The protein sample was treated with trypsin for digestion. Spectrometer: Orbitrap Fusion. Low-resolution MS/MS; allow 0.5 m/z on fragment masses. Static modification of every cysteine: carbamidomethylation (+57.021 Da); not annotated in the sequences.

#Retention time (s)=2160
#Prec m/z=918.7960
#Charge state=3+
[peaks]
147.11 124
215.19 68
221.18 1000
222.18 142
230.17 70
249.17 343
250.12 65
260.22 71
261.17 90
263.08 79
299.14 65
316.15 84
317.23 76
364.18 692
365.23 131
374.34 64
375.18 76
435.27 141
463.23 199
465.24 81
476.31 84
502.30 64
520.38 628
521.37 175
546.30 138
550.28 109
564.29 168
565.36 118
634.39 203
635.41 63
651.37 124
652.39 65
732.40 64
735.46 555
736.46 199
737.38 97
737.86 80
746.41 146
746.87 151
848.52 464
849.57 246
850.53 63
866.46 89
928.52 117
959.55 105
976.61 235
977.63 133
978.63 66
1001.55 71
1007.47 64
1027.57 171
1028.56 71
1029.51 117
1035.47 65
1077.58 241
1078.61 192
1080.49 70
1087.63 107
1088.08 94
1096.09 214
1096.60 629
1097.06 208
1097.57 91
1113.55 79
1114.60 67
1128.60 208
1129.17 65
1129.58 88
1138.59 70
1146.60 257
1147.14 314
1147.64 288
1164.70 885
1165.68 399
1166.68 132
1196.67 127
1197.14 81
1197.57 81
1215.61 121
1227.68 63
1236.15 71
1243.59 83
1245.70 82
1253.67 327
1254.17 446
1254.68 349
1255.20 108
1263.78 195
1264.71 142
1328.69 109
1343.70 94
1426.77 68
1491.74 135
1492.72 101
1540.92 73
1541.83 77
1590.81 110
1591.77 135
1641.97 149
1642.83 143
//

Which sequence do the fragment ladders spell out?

The neutral mass of the precursor (m/z 918.7960, 3+) is 2753.366 Da.

y series, read from the C-terminus, beginning at water plus a proton (19.018):
y1 147.11: +128.09 = K/Q
y2 260.22: +113.11 = L/I
y4 520.38: +260.16 = a mass that would fit E + M, or F + L/I, or L/I + M(+15.99), or P + Y
y5 634.39: +114.01 = N
y6 735.46: +101.07 = T
y7 848.52: +113.06 = L/I
y8 976.61: +128.09 = K/Q
y9 1077.58: +100.97 = T
y10 1164.70: +87.12 = S
y11 1263.78: +99.08 = V
y12 1426.77: +162.99 = Y
y13 1540.92: +114.15 = N
y14 1641.97: +101.05 = T
Mass difference, last y ion to MH+: 1112.40 = a stretch that the mass alone does not identify

Beginning at a proton (1.007), read the b ions from the N-terminus:
b2 249.17: +248.16 = a mass that would fit F + T, or M(+15.99) + T
b3 364.18: +115.01 = D
b4 463.23: +99.05 = V
b5 564.29: +101.06 = T
b? 1113.55: +549.26 = a stretch that the mass alone does not identify
b? 1328.69: +215.14 = a mass that would fit K/Q + S, or N + T
b? 1491.74: +163.05 = Y
b? 1590.81: +99.07 = V

Putting the steps together: [gap 248.16]DVT[gap 549.26]TNYVST(K/Q)LTN[gap 260.16]L(K/Q). This is not a full sequence. L = Leu or Ile.

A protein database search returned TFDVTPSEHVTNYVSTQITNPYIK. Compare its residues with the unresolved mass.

- TF: calculated 248.116, observed 248.16
- PSEHV: calculated 549.255, observed 549.26
- PY: calculated 260.116, observed 260.16
Whole peptide: calculated 2753.355 Da, measured 2753.366.

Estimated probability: 99%
Ions assigned:
147.11: y(1)+
221.18: a(2)+
249.17: b(2)+
260.22: y(2)+
364.18: b(3)+
365.23: b(3)+ iso1
435.27: a(4)+
463.23: b(4)+
502.30: y(4)-H2O+
520.38: y(4)+
521.37: y(4)+ iso1
546.30: b(5)-H2O+
564.29: b(5)+
634.39: y(5)+
635.41: y(5)+ iso1
735.46: y(6)+
736.46: y(6)+ iso1
746.41: b(13)++
848.52: y(7)+
849.57: y(7)+ iso1
959.55: y(8)-NH3+
976.61: y(8)+
977.63: y(8)+ iso1
1001.55: b(18)-H2O++
1077.58: y(9)+
1078.61: y(9)+ iso1
1096.09: y(19)++
1113.55: b(10)+
1114.60: b(10)+ iso1
1146.60: y(20)++ or y(10)-H2O+
1147.64: y(10)-NH3+
1164.70: y(10)+
1165.68: y(10)+ iso1
1245.70: y(11)-H2O+
1253.67: y(22)++
1263.78: y(11)+
1264.71: y(11)+ iso1
1328.69: b(12)+
1426.77: y(12)+
1491.74: b(13)+
1492.72: b(13)+ iso1
1540.92: y(13)+
1541.83: y(13)+ iso1
1590.81: b(14)+
1591.77: b(14)+ iso1
1641.97: y(14)+
1642.83: y(14)+ iso1